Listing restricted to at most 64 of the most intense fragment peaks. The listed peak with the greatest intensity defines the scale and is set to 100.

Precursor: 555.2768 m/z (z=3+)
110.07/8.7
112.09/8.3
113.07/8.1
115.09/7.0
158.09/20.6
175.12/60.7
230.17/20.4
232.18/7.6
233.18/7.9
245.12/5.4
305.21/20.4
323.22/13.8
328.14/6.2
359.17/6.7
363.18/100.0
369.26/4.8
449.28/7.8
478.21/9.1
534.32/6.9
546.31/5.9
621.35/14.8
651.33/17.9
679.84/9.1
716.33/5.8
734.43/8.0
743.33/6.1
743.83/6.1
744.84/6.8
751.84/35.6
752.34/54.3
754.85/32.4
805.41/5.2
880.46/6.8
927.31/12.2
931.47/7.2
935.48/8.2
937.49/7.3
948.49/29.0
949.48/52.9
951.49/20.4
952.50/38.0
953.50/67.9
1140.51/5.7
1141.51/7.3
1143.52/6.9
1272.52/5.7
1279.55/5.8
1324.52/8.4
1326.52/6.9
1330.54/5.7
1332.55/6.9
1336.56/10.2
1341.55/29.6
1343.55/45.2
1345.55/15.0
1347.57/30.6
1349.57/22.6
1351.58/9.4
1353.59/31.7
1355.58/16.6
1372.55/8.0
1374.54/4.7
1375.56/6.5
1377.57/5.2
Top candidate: (tmtpro)-K(tmtpro)C(cam)C(cam)EDGMR 99%
PTMs: a TMTpro tag on the N-terminus, a TMTpro tag on K1, carbamidomethylation on C2 and carbamidomethylation on C3 | Molecular formula: C54[13C]14H116N16[15N]4O21S3 | Calculated mass: 1662.8137 Da | Precursor mass error: -3.1 ppm | Backbone bonds with an ion: 6 of 7 | Observed mass: 1662.809 Da | Order taken from the database: C3-E4
Peak assignments: 175.12 is y1; 363.18 is y3; 478.21 is y4; 927.31 is y7; 369.26 is b1 2+; 449.28 is b2 2+; 651.33 is b5 2+; 679.84 is b6 2+; 158.09 is y1-NH3; 112.09 is imm. R-NH3; 305.21 is whole tag

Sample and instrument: Taxon: Homo sapiens. Digestion: trypsin. Data were collected with HCD fragmentation on Orbitrap Exploris 480.